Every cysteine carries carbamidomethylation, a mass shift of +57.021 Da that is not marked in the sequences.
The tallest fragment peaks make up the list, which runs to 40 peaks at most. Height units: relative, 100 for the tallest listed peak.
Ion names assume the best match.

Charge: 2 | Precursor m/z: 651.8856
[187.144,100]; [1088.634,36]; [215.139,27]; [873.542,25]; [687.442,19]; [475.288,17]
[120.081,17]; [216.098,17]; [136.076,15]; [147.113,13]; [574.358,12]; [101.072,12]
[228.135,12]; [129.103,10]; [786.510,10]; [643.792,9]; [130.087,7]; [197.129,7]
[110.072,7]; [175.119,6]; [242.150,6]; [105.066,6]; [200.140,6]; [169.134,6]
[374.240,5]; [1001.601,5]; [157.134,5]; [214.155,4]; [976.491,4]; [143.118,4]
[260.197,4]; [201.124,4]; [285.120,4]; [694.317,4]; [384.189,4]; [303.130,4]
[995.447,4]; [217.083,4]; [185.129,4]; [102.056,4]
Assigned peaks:
147.113  y1
260.197  y2
374.240  y3
475.288  y4
574.358  y5
687.442  y6
786.510  y7
873.542  y8
1001.601  y9
1088.634  y10
215.139  b2
129.103  y1-18
130.087  y1-17
197.129  b2-18
187.144  a2
200.140  internal NL-28
201.124  internal IS
216.098  internal SQ
228.135  internal NL
285.120  internal SQS-18
303.130  internal SQS
101.072  imm Q
Suggested sequence: TISQSVLVTNLK, 0.99
Molecular formula: C57H103N15O19
Protein: Alpha-2-macroglobulin-like protein 1 (A2ML1, A8K2U0)

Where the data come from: The sample material stems from Homo sapiens. Experimental condition: material: saliva; clinical group: healthy; fraction: 5. Fragmentation: HCD.